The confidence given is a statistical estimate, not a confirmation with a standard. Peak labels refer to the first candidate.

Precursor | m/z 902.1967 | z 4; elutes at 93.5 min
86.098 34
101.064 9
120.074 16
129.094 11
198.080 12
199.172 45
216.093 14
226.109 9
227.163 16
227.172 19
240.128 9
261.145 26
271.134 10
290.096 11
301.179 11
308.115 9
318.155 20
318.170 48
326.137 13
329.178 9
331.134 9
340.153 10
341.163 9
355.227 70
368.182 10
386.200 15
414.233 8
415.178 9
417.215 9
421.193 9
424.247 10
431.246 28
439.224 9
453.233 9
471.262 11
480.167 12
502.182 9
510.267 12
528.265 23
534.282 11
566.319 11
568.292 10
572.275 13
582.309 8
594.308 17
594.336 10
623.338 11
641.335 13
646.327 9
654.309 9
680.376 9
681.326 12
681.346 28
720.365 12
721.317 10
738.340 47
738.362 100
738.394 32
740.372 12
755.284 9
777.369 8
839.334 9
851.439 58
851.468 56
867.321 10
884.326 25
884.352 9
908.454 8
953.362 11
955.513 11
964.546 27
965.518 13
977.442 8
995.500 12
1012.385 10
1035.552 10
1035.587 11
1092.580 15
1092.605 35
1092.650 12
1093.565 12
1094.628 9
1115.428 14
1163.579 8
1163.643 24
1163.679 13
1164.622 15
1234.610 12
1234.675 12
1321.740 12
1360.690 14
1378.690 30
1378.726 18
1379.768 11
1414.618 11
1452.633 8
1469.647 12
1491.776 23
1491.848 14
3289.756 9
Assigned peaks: y(5) at 594.336; y(6) at 681.346; y(8) at 851.468; y(9) at 964.546; y(10) at 1035.587; y(11) at 1092.605; y(12) at 1163.643; y(13) at 1234.675; y(15) at 1378.726; b(2) at 227.172; b(5) at 566.319; b(6) at 680.376; b(9) at 851.439; b(10) at 908.454; b(11) at 995.500; b(16) at 1469.647; y(4)-NH3 at 414.233; b(7)-NH3 at 720.365; b(16)-NH3 at 1452.633; imm L/I at 86.098
Possible sequences:
1. LIQPNNGGGGSNESSGFGLGSAILGSAAGAILGSYIGNK 0.90
PTMs: none; Monoisotopic mass: 3604.8122 Da; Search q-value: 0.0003; Measured neutral mass: 3604.758 Da; Order not fixed by the main ion series: Q3-N5, N12-G16, F17-L24, G25-S26, L32-G33, Y35-K39

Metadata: Recorded for this sample: organism: Helicobacter pylori. For digestion, trypsin was used.